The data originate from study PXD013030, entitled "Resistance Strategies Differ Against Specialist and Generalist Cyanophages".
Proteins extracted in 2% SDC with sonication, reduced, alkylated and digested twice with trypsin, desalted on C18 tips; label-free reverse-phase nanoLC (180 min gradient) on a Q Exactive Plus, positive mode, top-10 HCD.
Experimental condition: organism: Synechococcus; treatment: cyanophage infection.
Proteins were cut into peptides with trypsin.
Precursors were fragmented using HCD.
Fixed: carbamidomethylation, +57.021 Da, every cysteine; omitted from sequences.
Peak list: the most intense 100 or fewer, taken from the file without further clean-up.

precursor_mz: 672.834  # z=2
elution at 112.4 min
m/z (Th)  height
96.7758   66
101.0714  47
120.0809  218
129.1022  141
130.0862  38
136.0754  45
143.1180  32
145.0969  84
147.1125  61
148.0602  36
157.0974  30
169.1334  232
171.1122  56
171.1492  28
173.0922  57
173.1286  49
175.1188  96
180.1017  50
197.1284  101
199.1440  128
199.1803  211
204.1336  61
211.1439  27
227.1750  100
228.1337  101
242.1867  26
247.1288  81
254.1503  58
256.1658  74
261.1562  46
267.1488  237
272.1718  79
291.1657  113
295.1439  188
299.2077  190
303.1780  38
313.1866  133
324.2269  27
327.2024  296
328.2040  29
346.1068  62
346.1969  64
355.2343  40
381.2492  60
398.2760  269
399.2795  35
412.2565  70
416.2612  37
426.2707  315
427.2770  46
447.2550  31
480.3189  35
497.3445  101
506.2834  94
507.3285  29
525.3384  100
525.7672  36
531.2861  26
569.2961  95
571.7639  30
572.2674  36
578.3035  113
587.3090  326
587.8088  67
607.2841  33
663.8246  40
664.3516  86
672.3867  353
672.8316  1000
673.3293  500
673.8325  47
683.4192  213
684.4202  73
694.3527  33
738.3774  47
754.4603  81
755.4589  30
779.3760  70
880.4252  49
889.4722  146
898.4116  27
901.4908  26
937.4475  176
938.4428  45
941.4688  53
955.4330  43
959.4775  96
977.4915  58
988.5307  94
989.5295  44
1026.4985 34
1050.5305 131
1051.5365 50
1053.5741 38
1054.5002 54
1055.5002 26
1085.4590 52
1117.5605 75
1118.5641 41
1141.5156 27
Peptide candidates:
1. FFLGTDSAPHPR (90%)
Modifications: none
Intensity explained: 16%
Order taken from the database: S7-A8, P9-H10
Peaks accounted for: 120.0809 -> imm F; 175.1188 -> y1+; 267.1488 -> a2+; 272.1718 -> y2+; 295.1439 -> b2+; 506.2834 -> y4+; 525.7672 -> y10++; 664.3516 -> y6+; 779.3760 -> y7+; 880.4252 -> y8+; 937.4475 -> y9+; 938.4428 -> y9+ isotope; 1050.5305 -> y10+; 1051.5365 -> y10+ isotope